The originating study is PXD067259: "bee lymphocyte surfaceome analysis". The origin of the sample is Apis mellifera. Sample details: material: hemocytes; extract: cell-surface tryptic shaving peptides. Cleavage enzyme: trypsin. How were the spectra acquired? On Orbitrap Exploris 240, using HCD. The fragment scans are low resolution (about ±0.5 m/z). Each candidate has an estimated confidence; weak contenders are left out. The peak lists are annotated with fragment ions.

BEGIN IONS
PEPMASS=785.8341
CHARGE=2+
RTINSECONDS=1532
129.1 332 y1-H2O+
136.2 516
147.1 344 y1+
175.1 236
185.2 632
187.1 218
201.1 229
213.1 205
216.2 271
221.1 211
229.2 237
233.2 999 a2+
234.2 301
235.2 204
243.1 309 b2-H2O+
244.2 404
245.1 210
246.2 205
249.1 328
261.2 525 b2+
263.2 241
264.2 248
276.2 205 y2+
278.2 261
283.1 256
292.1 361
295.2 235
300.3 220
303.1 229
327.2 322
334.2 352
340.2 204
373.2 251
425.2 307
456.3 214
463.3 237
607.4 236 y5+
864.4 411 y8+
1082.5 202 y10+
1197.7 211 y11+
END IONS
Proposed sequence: EMLDSMSGLSDEEK (prob. 0.99)
Mods: none | Calculated mass: 1569.6538 Da | Intensity explained: 31% | Backbone bonds with an ion: 7 of 13 | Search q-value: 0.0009 | Cleavage: one end was not made by the enzyme | Order not fixed by the main ion series: E1-M2, S5-M6, S7-L9, S10-E12